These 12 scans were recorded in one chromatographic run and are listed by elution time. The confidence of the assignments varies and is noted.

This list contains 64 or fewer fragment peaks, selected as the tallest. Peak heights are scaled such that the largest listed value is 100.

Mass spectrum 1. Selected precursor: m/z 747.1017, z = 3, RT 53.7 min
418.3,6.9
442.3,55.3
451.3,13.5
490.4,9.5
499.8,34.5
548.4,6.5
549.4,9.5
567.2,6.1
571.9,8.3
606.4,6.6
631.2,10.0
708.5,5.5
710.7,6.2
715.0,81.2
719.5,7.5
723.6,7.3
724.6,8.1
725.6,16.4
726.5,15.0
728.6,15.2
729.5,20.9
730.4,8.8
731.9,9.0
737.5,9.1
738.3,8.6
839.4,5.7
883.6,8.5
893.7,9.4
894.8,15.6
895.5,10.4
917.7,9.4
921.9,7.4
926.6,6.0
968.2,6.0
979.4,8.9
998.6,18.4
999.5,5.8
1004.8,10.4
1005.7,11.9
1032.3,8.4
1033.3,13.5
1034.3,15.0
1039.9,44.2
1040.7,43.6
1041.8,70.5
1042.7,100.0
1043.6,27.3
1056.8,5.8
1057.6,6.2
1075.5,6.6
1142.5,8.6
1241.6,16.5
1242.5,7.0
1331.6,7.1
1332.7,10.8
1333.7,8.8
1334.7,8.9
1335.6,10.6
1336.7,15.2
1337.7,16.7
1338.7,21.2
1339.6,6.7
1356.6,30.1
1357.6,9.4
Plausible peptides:
1. (tmtpro)-TSLMNQYVN(deam)K(tmtpro)K(tmtpro): 99%
Error: -1.4 ppm | Neutral mass: 2238.283 Da
Ion assignments: y2(2+) = 442.3; y1 = 451.3; b6(2+) = 490.4; y3(2+) = 499.8; y4(2+) = 549.4; b7(2+) = 571.9; b3 = 606.4; y5(2+) = 631.2; b4-H2O = 719.5; b4 = 737.5; y2 = 883.6; b10(2+) = 895.5; y10(2+) = 917.7; b6 = 979.4; y3 = 998.6; y3 13C = 999.5; b7 = 1142.5; b8 = 1241.6; b8 13C = 1242.5; b9-H2O = 1338.7; b9 = 1356.6; b9 13C = 1357.6

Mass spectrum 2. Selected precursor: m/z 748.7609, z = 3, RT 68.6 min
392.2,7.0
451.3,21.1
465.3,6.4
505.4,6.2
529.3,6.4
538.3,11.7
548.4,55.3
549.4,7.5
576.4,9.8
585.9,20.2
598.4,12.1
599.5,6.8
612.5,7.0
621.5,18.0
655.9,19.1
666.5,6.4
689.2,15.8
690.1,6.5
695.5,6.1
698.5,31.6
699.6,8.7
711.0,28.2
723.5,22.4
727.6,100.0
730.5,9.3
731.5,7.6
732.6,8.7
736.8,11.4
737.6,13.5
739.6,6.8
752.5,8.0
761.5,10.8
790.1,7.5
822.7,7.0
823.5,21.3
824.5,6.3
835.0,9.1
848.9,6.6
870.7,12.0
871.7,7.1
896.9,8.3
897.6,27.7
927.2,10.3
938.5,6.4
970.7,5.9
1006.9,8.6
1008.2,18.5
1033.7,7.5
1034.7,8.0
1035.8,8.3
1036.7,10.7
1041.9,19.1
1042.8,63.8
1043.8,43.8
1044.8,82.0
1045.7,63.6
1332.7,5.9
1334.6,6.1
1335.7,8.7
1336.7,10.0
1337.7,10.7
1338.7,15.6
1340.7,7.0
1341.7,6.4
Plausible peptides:
1. (tmtpro)-SIAFPSIGSGRN(deam)GFPK(tmtpro): 90%
Error: +2.2 ppm | Neutral mass: 2243.261 Da
Ion assignments: b1 = 392.2; y1 = 451.3; b2 = 505.4; y2 = 548.4; y2 13C = 549.4; b3 = 576.4; b11(2+) = 689.2; y3 = 695.5; b4 = 723.5; y4 = 752.5; y12(2+) = 761.5; y13(2+) = 835.0; b14(2+) = 848.9; y14(2+) = 870.7; b15(2+) = 897.6; y15(2+) = 927.2; y10 = 1337.7

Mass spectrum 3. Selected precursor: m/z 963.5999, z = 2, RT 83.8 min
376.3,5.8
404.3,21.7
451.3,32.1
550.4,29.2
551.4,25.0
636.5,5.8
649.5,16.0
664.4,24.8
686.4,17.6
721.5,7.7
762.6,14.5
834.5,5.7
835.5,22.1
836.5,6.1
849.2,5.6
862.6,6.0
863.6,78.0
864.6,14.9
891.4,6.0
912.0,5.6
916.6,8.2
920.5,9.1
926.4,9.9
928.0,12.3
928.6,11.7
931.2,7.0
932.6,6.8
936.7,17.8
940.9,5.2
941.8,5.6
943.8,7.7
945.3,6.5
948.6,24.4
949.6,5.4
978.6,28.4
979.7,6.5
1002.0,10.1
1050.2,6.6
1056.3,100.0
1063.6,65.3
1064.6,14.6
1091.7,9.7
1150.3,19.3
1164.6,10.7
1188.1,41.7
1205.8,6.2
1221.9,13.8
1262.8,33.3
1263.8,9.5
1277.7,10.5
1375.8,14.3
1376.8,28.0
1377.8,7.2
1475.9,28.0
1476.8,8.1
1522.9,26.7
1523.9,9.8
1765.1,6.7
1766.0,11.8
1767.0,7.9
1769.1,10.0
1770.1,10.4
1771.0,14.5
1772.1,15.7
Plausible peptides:
1. (tmtpro)-VFIGNLN(deam)TLVVK(tmtpro): 99%
Error: +0.3 ppm | Neutral mass: 1925.185 Da
Ion assignments: a1 = 376.3; b1 = 404.3; y1 = 451.3; y2 = 550.4; b2 = 551.4; a3 = 636.5; y3 = 649.5; b3 = 664.4; b4 = 721.5; y4 = 762.6; b5 = 835.5; b5 13C = 836.5; y5 = 863.6; y5 13C = 864.6; b6 = 948.6; b6 13C = 949.6; y6 = 978.6; y6 13C = 979.7; b7 = 1063.6; b7 13C = 1064.6; y7 = 1091.7; b8 = 1164.6; y8 = 1205.8; y9 = 1262.8; y9 13C = 1263.8; b9 = 1277.7; y10 = 1375.8; b10 = 1376.8; b10 13C = 1377.8; b11 = 1475.9; b11 13C = 1476.8; y11 = 1522.9; y11 13C = 1523.9

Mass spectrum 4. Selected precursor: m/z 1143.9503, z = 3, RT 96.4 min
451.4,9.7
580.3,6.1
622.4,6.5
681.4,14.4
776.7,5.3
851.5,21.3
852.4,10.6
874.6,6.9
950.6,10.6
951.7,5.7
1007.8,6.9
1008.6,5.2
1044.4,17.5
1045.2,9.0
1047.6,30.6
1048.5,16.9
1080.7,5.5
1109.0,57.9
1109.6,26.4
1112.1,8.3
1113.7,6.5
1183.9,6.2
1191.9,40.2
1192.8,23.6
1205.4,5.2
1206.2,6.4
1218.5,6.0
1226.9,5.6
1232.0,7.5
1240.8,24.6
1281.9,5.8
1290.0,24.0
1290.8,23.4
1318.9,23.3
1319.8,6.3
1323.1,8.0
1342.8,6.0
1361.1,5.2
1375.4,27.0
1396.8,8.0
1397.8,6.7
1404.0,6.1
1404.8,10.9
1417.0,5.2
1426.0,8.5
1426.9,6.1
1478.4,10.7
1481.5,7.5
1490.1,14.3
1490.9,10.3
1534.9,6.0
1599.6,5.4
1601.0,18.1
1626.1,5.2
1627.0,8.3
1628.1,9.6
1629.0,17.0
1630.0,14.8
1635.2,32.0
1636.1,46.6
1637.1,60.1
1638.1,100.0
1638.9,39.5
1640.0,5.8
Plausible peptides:
1. (tmtpro)-GLFYFDN(deam)SFRPVPLEQTYVGITEK(tmtpro): 80%
Neutral mass: 3428.829 Da
Ion assignments: y1 = 451.4; y2 = 580.3; b3 = 622.4; y3 = 681.4; y5 = 851.5; y5 13C = 852.4; y6 = 950.6; y6 13C = 951.7; b15(2+) = 1044.4; b6 = 1047.6; b6 13C = 1048.5; b16(2+) = 1109.0; y7 = 1113.7; y18(2+) = 1191.9; b18(2+) or y19-H2O(2+) = 1240.8; b19(2+) = 1290.0; b20(2+) = 1318.9; y20(2+) = 1323.1; y9 = 1342.8; b21(2+) = 1375.4; b9 = 1396.8; b9 13C = 1397.8; y21(2+) = 1404.8; b22-H2O(2+) = 1417.0; b22(2+) = 1426.0; y22(2+) = 1478.4; b23-H2O(2+) = 1481.5; b23(2+) = 1490.1

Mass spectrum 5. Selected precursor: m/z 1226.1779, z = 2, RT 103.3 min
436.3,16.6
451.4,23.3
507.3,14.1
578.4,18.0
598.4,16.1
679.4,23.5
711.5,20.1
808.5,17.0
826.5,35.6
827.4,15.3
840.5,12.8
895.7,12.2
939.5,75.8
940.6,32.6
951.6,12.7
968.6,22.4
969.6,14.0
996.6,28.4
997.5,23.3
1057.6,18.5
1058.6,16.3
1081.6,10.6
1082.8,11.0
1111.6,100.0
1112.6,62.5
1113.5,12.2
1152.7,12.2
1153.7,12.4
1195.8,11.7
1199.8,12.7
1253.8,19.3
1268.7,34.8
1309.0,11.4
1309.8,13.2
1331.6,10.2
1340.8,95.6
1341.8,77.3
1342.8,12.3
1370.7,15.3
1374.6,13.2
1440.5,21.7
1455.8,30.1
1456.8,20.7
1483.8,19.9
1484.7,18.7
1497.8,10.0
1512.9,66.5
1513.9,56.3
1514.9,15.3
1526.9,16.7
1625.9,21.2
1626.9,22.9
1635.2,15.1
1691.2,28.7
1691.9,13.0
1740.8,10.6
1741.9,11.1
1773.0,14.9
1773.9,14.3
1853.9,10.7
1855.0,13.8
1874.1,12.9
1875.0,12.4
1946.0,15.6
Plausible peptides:
1. (tmtpro)-MAATFIGN(deam)STAIQELFK(tmtpro): 99%
Error: +1.5 ppm | Neutral mass: 2450.341 Da
Ion assignments: b1 = 436.3; y1 = 451.4; b2 = 507.3; b3 = 578.4; y2 = 598.4; b4 = 679.4; y3 = 711.5; b5-H2O = 808.5; b5 = 826.5; b5 13C = 827.4; y4 = 840.5; b6 = 939.5; b6 13C = 940.6; y5-NH3 = 951.6; y5 = 968.6; y5 13C = 969.6; b7 = 996.6; y6 = 1081.6; b8 = 1111.6; b8 13C = 1112.6; y7 = 1152.7; y8 = 1253.8; y9 = 1340.8; y9 13C = 1341.8; b11 = 1370.7; y10 = 1455.8; y10 13C = 1456.8; b12 = 1483.8; b12 13C = 1484.7; y11 = 1512.9; y11 13C = 1513.9; y12 = 1625.9; y12 13C = 1626.9; b14 = 1740.8; b14 13C = 1741.9; y13 = 1773.0; y13 13C = 1773.9; b15 = 1853.9; b15 13C = 1855.0; y14 = 1874.1; y14 13C = 1875.0

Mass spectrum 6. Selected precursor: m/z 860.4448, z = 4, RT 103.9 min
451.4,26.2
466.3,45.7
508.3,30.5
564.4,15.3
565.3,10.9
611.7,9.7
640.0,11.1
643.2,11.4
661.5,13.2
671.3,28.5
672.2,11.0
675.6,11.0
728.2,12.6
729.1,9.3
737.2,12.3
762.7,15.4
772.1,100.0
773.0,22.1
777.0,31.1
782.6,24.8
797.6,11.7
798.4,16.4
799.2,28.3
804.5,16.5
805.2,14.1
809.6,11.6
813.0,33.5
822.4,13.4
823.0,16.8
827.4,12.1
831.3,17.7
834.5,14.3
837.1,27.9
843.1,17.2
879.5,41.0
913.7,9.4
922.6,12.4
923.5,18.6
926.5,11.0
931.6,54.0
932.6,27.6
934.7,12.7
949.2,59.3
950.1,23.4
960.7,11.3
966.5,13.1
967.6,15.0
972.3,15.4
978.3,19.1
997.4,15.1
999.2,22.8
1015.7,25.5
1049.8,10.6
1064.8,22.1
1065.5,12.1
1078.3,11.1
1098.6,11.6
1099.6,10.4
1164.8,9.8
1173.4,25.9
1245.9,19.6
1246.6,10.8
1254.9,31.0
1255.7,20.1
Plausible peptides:
1. (tmtpro)-VGN(deam)VEYFGLGNSPGFPLQYYPYYGK(tmtpro): 90%
Error: +0.9 ppm | Neutral mass: 3437.750 Da
Ion assignments: y1 = 451.4; y5(2+) = 466.3; y2 = 508.3; y3 = 671.3; y3 13C = 672.2; b4 = 675.6; b12(2+) = 772.1; b5 = 804.5; y4 = 834.5; b15(2+) = 922.6; y5 = 931.6; y5 13C = 932.6; y13(2+) = 949.2; b6 = 967.6; y15(2+) = 1049.8; y16(2+) = 1078.3; b19(2+) = 1173.4; b20(2+) = 1254.9

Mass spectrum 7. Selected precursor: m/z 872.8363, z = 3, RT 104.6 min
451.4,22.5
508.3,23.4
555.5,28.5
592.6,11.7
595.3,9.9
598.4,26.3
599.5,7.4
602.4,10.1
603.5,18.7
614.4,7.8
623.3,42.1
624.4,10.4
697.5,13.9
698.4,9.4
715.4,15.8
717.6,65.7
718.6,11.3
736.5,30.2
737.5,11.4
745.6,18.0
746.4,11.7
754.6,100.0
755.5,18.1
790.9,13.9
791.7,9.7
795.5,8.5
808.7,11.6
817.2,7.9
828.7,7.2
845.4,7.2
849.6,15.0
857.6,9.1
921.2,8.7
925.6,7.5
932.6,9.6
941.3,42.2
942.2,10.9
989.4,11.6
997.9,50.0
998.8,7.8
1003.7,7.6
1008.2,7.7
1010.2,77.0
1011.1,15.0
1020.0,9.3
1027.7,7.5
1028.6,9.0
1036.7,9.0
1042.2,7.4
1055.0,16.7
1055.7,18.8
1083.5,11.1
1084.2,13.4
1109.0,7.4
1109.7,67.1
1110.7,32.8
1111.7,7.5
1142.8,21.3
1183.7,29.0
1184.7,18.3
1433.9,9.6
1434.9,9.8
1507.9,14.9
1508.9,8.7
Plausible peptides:
1. FK(tmtpro)LDLDFPNLPYLLDGK(tmtpro): 99%
Error: +0.4 ppm | Neutral mass: 2615.487 Da
Ion assignments: y1 = 451.4; y2 = 508.3; y7(2+) = 555.5; b7(2+) = 592.6; y3 = 623.3; y3 13C = 624.4; y10(2+) = 717.6; y4 = 736.5; y4 13C = 737.5; b10-H2O(2+) = 745.6; b10(2+) = 754.6; y11(2+) = 790.9; y5 = 849.6; b13(2+) = 941.3; b14(2+) = 997.9; y15-H2O(2+) = 1010.2; b6 = 1036.7; b15(2+) = 1055.0; b16(2+) = 1083.5; y7 = 1109.7; y7 13C = 1110.7; b7 = 1183.7; b7 13C = 1184.7; y10 = 1433.9; y10 13C = 1434.9; b10 = 1507.9; b10 13C = 1508.9

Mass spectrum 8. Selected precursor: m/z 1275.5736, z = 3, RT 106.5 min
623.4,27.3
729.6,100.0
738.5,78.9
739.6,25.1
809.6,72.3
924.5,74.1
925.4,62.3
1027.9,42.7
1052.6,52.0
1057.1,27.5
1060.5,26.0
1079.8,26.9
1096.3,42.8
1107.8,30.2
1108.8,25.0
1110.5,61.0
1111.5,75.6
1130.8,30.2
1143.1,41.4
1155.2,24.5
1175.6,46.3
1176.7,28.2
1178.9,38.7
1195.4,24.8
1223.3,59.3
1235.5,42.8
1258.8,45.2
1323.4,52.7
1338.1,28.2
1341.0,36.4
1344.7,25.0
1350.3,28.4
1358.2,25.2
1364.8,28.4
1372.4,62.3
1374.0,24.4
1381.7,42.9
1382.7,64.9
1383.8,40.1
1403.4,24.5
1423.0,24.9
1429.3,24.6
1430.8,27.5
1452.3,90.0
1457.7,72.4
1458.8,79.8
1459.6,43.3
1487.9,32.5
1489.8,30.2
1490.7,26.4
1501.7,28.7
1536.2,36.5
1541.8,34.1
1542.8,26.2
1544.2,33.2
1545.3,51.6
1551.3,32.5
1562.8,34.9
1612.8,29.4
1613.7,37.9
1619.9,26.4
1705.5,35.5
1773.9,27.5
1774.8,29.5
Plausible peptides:
1. (tmtpro)-LDGLYEC(cam)ILC(cam)AC(cam)C(cam)STSC(cam)PSYWWN(deam)GDK(tmtpro): 90%
Error: +1.1 ppm | Neutral mass: 3823.699 Da
Ion assignments: y3 = 623.4; y9(2+) = 729.6; y4 = 738.5; y4 13C = 739.6; y10(2+) = 809.6; y5 = 924.5; y6 = 1110.5; b17-H2O(2+) = 1175.6; b20(2+) = 1358.2; b9-NH3 = 1364.8; b9 = 1381.7; y9 = 1457.7; y9 13C = 1458.8; b10 = 1541.8; b10 13C = 1542.8; b22(2+) = 1544.2; b11 = 1612.8

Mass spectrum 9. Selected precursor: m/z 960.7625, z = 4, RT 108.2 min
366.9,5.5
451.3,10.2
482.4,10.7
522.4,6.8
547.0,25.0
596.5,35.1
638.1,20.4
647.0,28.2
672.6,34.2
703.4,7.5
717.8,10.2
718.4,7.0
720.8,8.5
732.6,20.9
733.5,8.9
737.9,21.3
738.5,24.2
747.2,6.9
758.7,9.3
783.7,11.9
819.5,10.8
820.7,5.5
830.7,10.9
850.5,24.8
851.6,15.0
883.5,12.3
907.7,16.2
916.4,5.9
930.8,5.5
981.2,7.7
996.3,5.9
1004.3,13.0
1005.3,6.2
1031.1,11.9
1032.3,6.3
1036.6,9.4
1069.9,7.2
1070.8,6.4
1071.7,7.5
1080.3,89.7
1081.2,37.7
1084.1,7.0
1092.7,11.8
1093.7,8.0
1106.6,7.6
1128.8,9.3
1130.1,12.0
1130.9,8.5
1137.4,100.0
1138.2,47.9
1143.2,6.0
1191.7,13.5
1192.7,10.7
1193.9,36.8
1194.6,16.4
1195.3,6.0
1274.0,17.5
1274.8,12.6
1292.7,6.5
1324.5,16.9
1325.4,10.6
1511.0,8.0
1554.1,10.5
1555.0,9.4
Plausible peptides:
1. (tmtpro)-LVGEFLEVTC(cam)INPTFIC(cam)DHPQIMSPLAK(tmtpro) selected as M+2: 65%
2. (tmtpro)-LVGEFLEVTC(cam)INPTFIC(cam)DHPQ(deam)IMSPLAK(tmtpro) selected as M+1: 30%
3. (tmtpro)-LVGEFLEVTC(cam)IN(deam)PTFIC(cam)DHPQIMSPLAK(tmtpro) selected as M+1: 5%
Neutral mass: 3839.021 Da (M+2 peak)
Ion assignments (best match): y4(2+) = 366.9; y1 = 451.3; b6(2+) = 482.4; y2 = 522.4; b7(2+) = 547.0; y8(2+) or b8(2+) = 596.5; b9(2+) = 647.0; b4 = 703.4; y16(3+) = 720.8; y4 = 732.6; y4 13C = 733.5; y17(3+) = 758.7; b11(2+) = 783.7; y5 = 819.5; y5 13C = 820.7; b5 = 850.5; b5 13C = 851.6; y20(3+) = 883.5; y13(2+) = 907.7; y21(3+) = 916.4; b14-H2O(2+) = 930.8; y14(2+) = 981.2; b15-H2O(2+) = 1004.3; b16(2+) = 1069.9; y16(2+) = 1080.3; b7 = 1092.7; b7 13C = 1093.7; y17(2+) = 1137.4; y8 or b8 = 1191.7; y18(2+) = 1193.9; y19(2+) = 1274.0; b9 = 1292.7; y20(2+) or b20(2+) = 1324.5; b24(2+) = 1554.1

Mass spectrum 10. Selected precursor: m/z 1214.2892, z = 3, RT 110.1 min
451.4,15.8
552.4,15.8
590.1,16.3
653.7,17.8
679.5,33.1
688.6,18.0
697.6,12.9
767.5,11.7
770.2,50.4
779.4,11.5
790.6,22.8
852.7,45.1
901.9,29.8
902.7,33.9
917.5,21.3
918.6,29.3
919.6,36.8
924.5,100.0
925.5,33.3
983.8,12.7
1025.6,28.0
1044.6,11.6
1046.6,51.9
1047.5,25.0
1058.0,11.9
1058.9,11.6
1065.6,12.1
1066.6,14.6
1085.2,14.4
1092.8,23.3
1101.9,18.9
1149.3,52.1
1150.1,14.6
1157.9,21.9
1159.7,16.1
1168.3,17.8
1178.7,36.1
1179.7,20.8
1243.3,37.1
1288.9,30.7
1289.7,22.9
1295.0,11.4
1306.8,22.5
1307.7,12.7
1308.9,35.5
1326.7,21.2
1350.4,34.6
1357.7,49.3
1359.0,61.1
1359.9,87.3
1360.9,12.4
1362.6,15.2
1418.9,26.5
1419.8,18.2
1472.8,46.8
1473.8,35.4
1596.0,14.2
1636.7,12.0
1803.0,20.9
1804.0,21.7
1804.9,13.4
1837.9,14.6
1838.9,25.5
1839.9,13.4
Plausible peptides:
1. (tmtpro)-SALTIQFIQSYFVSDYDPTIEDSYTK(tmtpro) selected as M+1: 40%
2. (tmtpro)-SALTIQ(deam)FIQSYFVSDYDPTIEDSYTK(tmtpro): 30%
3. (tmtpro)-SALTIQFIQ(deam)SYFVSDYDPTIEDSYTK(tmtpro): 15%
Neutral mass: 3639.846 Da (M+1 peak)
Ion assignments (best match): y1 = 451.4; y2 = 552.4; y9(2+) = 679.5; b10(2+) or y3-H2O = 697.6; b5 = 790.6; b12(2+) = 852.7; b13(2+) = 901.9; y5 = 917.5; b6 = 918.6; y13(2+) = 919.6; y6 = 1046.6; y6 13C = 1047.5; b7 = 1065.6; y7 = 1159.7; b8 = 1178.7; b8 13C = 1179.7; b20-H2O(2+) = 1288.9; b9 = 1306.8; b9 13C = 1307.7; y9 = 1357.7; b21(2+) = 1362.6; y10 = 1472.8; y10 13C = 1473.8; b13 = 1803.0; b13 13C = 1804.0; y13 = 1837.9

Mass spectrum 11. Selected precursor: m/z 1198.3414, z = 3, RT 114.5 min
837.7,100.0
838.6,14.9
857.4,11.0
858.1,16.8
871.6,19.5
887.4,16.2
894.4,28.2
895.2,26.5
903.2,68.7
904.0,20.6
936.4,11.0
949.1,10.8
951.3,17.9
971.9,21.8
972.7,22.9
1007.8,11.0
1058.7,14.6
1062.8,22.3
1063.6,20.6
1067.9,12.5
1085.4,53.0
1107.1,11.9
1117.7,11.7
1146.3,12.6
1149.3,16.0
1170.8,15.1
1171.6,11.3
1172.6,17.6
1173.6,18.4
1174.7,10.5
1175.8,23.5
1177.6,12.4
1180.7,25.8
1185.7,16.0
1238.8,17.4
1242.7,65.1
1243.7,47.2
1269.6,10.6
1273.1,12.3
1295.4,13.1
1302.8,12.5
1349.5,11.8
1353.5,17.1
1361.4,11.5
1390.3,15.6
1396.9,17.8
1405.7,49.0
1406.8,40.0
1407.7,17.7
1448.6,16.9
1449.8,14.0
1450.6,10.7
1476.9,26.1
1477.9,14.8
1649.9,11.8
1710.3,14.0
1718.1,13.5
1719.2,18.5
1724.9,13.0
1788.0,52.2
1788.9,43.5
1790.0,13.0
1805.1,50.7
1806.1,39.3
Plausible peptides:
1. (tmtpro)-TPLPSAPVLPELTAIPLTAYGPM(ox)AAAAAAAAVVR selected as M+1: 90%
Neutral mass: 3592.002 Da (M+1 peak)
Ion assignments: b6 = 871.6; y19(2+) = 894.4; b15(2+) = 903.2; y20(2+) = 951.3; b18(2+) = 1058.7; b19-H2O(2+) = 1085.4; b20(2+) = 1175.8; b9 = 1180.7; y13 = 1185.7; y14 = 1242.7; y14 13C = 1243.7; y28(2+) = 1361.4; y29(2+) = 1396.9; y15 = 1405.7; y16 = 1476.9; y16 13C = 1477.9; y19 = 1788.0; y19 13C = 1788.9; b15 = 1805.1; b15 13C = 1806.1

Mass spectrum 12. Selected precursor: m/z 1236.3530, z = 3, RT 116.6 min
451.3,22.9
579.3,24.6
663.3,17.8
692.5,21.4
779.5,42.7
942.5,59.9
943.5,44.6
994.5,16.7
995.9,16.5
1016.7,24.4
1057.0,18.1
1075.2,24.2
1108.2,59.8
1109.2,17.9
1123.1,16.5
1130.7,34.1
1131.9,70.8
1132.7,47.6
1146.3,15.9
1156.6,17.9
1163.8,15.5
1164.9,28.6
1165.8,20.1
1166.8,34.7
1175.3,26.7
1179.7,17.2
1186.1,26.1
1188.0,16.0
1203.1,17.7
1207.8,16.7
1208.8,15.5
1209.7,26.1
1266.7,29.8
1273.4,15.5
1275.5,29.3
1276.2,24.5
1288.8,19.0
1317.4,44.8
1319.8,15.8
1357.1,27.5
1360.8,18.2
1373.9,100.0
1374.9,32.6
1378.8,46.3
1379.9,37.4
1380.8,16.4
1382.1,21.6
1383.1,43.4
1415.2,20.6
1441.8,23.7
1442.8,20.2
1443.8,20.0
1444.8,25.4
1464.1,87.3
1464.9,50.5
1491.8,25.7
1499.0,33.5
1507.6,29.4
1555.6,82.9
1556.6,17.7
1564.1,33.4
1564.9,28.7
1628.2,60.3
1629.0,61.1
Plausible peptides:
1. (tmtpro)-LHAGPEPQALPAFSDLEALSLSTLYSLQK(tmtpro) selected as M+2: 90%
Neutral mass: 3706.037 Da (M+2 peak)
Ion assignments: y1 = 451.3; y2 = 579.3; y3 = 692.5; y4 = 779.5; y5 = 942.5; y5 13C = 943.5; b18(2+) = 1075.2; b19(2+) = 1131.9; y7 = 1156.6; b20(2+) = 1175.3; b22(2+) = 1275.5; b25(2+) = 1464.1; b26(2+) = 1507.6; b27(2+) = 1564.1; b28(2+) or y12 = 1628.2

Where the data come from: The material is from Homo sapiens. Recorded for this sample: material: retina (macular punch inferior to fovea); mixed in multiplex: post-mortem interval 12 h and 18 h, 7 donors; fraction: high pH fraction 33% acetonitrile. Cleaved with trypsin. Peptides were fragmented with CID and the spectra were recorded on Orbitrap Eclipse. Fragment masses are of low resolution, good to about 0.5 m/z.